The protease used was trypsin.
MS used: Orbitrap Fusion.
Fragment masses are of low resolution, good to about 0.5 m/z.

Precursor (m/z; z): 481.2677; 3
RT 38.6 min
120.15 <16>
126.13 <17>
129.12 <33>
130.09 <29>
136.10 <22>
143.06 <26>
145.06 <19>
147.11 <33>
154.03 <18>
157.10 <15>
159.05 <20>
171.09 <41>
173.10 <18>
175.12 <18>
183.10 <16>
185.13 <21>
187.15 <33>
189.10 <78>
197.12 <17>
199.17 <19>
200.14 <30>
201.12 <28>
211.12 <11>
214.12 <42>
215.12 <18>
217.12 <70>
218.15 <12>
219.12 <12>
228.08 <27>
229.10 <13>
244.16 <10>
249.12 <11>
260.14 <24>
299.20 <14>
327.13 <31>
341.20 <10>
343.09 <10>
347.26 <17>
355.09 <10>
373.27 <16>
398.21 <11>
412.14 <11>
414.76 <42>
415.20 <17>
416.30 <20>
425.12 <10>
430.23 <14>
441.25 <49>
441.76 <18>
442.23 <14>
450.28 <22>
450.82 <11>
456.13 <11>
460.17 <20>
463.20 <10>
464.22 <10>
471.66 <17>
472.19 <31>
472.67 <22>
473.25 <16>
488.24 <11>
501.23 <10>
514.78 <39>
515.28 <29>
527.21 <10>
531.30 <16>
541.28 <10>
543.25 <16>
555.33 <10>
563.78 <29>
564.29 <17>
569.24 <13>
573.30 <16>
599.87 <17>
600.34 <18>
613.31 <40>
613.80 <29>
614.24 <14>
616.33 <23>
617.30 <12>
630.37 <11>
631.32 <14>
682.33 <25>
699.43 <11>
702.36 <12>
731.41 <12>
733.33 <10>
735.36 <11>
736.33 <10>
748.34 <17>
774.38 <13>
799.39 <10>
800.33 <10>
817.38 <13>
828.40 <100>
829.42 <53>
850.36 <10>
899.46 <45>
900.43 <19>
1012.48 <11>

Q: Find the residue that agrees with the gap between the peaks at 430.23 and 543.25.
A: The peaks are 113.02 apart, matching leucine or isoleucine (L/I) with residue mass 113.08.

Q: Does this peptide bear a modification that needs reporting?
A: No, none.

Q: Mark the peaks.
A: y1 147.11 | y2 260.14 | y3 373.27 | y3^2 187.15 | y4 488.24 | y5 616.33 | y6 731.41 | y7 828.40 | y7^2 414.76 | y8 899.46 | y8^2 450.28 | y9 1012.48 | y10^2 563.78 | y11^2 613.31 | b2 217.12 | b4 430.23 | b5 543.25 | y1-H2O 129.12 | b4-H2O 412.14 | a2 189.10 | y5 iso1 617.30 | y7 iso1 829.42 | y8 iso1 900.43

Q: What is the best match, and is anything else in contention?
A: SEVNLAPDKDLLK 99%

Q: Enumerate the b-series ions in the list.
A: b2, b4 and b5.

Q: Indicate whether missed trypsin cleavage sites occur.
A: Missed sites: 1, after K9.

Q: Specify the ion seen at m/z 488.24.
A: The peak at m/z 488.24 is the ion y4, which here means the last 4 residues (DLLK), charge 1+.